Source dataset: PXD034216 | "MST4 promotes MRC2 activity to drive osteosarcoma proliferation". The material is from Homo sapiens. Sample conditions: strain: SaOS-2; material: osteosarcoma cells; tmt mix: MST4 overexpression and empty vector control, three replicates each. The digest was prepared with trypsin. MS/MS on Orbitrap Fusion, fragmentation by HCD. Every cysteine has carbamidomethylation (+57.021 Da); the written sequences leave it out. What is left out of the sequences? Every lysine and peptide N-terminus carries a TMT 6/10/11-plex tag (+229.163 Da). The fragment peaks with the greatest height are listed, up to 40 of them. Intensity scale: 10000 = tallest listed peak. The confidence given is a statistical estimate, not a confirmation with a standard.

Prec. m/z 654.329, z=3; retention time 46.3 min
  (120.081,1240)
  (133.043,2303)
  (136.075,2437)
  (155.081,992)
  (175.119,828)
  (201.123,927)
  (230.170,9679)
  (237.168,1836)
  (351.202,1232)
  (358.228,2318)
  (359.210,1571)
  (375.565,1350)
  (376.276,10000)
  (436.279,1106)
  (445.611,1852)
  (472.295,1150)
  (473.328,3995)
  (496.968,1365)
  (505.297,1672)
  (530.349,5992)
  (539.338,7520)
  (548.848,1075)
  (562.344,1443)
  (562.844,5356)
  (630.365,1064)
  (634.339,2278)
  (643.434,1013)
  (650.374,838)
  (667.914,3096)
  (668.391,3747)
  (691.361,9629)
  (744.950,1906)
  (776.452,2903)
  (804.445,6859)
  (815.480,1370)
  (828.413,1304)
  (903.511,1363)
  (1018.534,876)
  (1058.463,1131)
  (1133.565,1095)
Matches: {"QFEGLVDDCEYK": "99%"}
Modifications: only the fixed ones | Matched intensity: 60% | Bond coverage: 10 of 11 | Protein's organism: Homo sapiens | Neutral mass: 1959.965 Da | Order not shown by the fragments: C9-E10
Peaks accounted for:
imm F: 120.081
imm C(cam): 133.043
imm Y: 136.075
cleaved tag: 230.170
b1: 358.228
y1: 376.276
b2: 505.297
y2: 539.338
b3: 634.339
y3-H2O: 650.374
b4: 691.361
a5: 776.452
b5: 804.445
y4: 828.413
b6: 903.511
b7: 1018.534
y6: 1058.463
b8: 1133.565